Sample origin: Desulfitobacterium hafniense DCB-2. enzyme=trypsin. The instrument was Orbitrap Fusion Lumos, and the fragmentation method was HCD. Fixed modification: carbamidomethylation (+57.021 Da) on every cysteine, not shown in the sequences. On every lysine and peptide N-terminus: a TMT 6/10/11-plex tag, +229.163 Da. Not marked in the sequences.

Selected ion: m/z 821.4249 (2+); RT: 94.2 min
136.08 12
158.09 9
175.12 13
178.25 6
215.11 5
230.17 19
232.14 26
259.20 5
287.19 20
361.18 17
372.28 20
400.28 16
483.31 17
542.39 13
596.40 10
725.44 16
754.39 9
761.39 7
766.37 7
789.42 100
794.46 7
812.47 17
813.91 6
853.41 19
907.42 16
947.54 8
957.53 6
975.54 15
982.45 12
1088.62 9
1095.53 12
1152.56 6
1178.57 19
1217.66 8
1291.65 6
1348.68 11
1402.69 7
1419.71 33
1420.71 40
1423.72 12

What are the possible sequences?
GLM[+15.9949]IESYLEEGR, probability 99%

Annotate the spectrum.
175.12: y1 +R, 232.14: y2 +G, 361.18: y3 +E, 766.37: y6 +YLE, 853.41: y7 +S, 982.45: y8 +E, 1095.53: y9 +I, 287.19: b1 +G, 400.28: b2 +L, 158.09: y1-NH3, 215.11: y2-NH3, 1178.57: y10-CH4SO, 1291.65: y11-CH4SO, 483.31: b3-CH4SO, 596.40: b4-CH4SO, 725.44: b5-CH4SO, 812.47: b6-CH4SO, 975.54: b7-CH4SO, 1088.62: b8-CH4SO, 1217.66: b9-CH4SO, 259.20: a1, 372.28: a2, 789.42: precursor-CH4SO^2, 136.08: immonium Y, 230.17: cleaved tag

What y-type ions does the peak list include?
y1, y2, y3, y6, y7, y8 and y9.

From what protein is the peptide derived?
Phospho-2-dehydro-3-deoxyheptonate aldolase (Dhaf_2517, B8FUD1), residues 298 to 309.

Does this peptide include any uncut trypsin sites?
No site was missed.